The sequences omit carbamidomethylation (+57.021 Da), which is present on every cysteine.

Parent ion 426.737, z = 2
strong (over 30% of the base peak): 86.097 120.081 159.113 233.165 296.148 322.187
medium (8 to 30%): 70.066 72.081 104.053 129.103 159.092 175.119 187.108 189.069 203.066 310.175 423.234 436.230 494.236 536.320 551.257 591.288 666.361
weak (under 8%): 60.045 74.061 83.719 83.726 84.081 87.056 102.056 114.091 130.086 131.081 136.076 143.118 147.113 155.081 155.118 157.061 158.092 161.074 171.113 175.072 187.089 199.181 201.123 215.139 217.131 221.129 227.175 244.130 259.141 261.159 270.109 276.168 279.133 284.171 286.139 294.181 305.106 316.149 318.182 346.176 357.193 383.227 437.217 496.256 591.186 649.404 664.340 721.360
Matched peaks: 159.113 = a2, 86.097 = imm(L/I), 666.361 = y5, 187.108 = b2, 72.081 = imm(V), 159.092 = imm(W), 129.103 = y1-H2O, 310.175 = y2, 147.113 = y1, 357.193 = int GLW, 496.256 = y3, 84.081 = imm(K-NH3), 130.086 = y1-NH3, 60.045 = a1, 136.076 = imm(Y), 244.130 = b3
Suggested sequence: SVGLWYK
P(correct): 75%
Other contenders: SDLIFTR picked at isotope +1 (confidence 10%); other (confidence 15%)
Different peptides fit this precursor.

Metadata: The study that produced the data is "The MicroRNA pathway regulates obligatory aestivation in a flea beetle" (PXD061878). The sample comes from Psylliodes chrysocephalus. Recorded for this sample: material: whole body, adult females (pool of 4). Proteins were subjected to digestion with trypsin. Mass spectrometer Q Exactive, fragmentation HCD.